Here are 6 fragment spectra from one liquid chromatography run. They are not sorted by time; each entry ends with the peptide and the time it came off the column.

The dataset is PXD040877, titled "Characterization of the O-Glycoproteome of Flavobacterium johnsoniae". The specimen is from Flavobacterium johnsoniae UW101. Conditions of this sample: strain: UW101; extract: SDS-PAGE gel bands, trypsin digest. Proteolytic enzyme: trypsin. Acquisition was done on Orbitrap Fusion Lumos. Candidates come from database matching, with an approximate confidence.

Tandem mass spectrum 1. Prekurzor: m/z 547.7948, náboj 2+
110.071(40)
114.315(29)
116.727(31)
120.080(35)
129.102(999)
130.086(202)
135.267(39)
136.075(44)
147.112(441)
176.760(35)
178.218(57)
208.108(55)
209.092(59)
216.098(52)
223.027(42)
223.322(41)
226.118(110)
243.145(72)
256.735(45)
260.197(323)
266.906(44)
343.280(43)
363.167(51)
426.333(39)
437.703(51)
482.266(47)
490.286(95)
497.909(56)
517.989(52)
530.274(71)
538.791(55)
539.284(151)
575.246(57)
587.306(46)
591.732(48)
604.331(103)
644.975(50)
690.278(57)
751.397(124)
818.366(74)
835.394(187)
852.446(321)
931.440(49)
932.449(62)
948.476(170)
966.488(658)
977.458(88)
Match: KNTFNTEIK
Certainty: firm, 99%
Other contenders: -
Peak labels: 147.112 y1 +K, 260.197 y2 +I, 490.286 y4 +TE, 604.331 y5 +N, 751.397 y6 +F, 852.446 y7 +T, 966.488 y8 +N, 243.145 b2 +KN, 835.394 b7, 948.476 b8 +I, 129.102 y1-H2O, 130.086 y1-NH3, 587.306 y5-NH3, 226.118 b2-NH3, 818.366 b7-NH3, 538.791 precursor-H2O++, 539.284 precursor-NH3++, 216.098 int. NT, 363.167 int. NTF, 120.080 F immonium
RT: 23.0 min

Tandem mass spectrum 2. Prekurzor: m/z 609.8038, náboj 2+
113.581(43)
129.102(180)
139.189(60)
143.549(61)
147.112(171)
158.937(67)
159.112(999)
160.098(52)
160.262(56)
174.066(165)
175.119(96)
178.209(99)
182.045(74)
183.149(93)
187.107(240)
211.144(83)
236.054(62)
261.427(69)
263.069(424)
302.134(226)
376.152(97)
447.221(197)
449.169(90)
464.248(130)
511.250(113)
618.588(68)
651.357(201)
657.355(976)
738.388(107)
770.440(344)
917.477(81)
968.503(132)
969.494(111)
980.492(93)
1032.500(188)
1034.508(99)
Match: SVDM(+15.99)LPLNADK
Certainty: firm, 99%
Other contenders: -
Peak labels: 147.112 y1 +K, 447.221 y4 +NAD, 657.355 y6 +PL, 770.440 y7 +L, 917.477 y8 +M(+15.99), 1032.500 y9 +D, 187.107 b2 +SV, 302.134 b3 +D, 449.169 b4 +M(+15.99), 129.102 y1-H2O, 968.503 y9-CH4SO, 159.112 a2, 183.149 int. LP-CO, 211.144 int. LP, 263.069 int. DM(+15.99), 376.152 int. DM(+15.99)L, 511.250 int. PLNAD
RT: 32.0 min

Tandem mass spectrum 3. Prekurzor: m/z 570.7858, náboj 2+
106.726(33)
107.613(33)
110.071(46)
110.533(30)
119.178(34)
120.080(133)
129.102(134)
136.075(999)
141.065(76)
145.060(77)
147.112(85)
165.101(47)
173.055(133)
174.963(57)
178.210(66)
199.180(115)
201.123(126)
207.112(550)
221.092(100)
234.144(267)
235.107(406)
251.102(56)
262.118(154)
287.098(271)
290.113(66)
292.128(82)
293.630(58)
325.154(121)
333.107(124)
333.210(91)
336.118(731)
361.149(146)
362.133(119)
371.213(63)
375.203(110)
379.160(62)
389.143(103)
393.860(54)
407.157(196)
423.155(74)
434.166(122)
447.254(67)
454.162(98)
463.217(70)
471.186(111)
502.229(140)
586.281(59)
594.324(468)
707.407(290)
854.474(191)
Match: DGNFIFNVSK
Certainty: firm, 99%
Other contenders: -
Peak labels: 147.112 y1 +K, 234.144 y2 +S, 333.210 y3 +V, 447.254 y4 +N, 594.324 y5 +F, 707.407 y6 +I, 854.474 y7 +F, 173.055 b2 +DG, 287.098 b3 +N, 434.166 b4 +F, 129.102 y1-H2O, 145.060 a2, 375.203 int. NFI, 120.080 F immonium
RT: 41.8 min

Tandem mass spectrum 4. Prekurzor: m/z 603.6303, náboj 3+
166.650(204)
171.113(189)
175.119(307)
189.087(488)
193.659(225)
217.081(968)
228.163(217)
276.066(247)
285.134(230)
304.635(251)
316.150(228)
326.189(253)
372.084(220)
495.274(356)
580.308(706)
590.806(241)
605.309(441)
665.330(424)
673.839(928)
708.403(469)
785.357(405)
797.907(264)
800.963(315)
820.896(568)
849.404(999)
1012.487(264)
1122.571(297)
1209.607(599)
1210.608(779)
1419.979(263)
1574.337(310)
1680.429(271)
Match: SEVFHSDEGLKEYIR
Certainty: firm, 99%
Other contenders: -
Peak labels: 175.119 y1 +R, 580.308 y4 +EYI, 708.403 y5 +K, 1122.571 y9, 1209.607 y10 +S, 605.309 y10++, 673.839 y11++ +H, 217.081 b2 +SE, 316.150 b3 +V, 495.274 y8-H2O++, 665.330 y11-NH3++, 189.087 a2, 171.113 int. GL, 285.134 int. FH, 1210.608 y10 isotope
RT: 31.5 min

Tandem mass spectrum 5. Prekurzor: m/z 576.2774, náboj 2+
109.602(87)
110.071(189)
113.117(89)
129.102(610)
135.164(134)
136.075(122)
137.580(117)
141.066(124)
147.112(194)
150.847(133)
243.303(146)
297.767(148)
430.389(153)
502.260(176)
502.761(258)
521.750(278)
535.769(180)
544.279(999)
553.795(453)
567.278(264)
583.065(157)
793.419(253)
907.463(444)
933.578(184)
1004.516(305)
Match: M(+15.99)PNTERPYK
Certainty: firm, 99%
Other contenders: -
Peak labels: 147.112 y1 +K, 793.419 y6, 907.463 y7 +N, 1004.516 y8 +P, 502.761 y8++, 129.102 y1-H2O, 544.279 precursor-CH4SO++, 567.278 precursor-H2O++, 136.075 Y immonium
RT: 18.5 min

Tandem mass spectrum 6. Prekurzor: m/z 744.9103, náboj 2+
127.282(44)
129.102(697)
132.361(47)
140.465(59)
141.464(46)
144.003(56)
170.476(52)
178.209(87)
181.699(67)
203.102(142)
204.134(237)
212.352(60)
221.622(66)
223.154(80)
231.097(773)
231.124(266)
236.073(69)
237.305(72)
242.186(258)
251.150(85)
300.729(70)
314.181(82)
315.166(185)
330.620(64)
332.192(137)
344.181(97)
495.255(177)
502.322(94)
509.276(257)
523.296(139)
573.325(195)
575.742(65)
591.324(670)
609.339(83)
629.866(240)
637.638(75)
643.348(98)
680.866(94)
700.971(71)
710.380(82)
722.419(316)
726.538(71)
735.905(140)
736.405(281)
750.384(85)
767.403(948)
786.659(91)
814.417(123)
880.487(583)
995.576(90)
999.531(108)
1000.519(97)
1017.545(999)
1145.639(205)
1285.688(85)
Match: TEIKHIGSKYQGK
Certainty: firm, 99%
Other contenders: -
Peak labels: 204.134 y2 +GK, 332.192 y3 +Q, 495.255 y4 +Y, 710.380 y6 +SK, 767.403 y7 +G, 880.487 y8 +I, 1017.545 y9 +H, 509.276 y9++, 1145.639 y10 +K, 573.325 y10++, 629.866 y11++ +I, 231.097 b2 +TE, 344.181 b3 +I, 609.339 b5 +KH, 722.419 b6 +I, 1285.688 b11, 643.348 b11++, 129.102 y1-H2O, 314.181 y3-H2O, 315.166 y3-NH3, 999.531 y9-H2O, 1000.519 y9-NH3, 591.324 b5-H2O, 203.102 a2, 735.905 precursor-H2O++, 223.154 int. HI-CO, 242.186 int. IK, 251.150 int. HI
RT: 19.7 min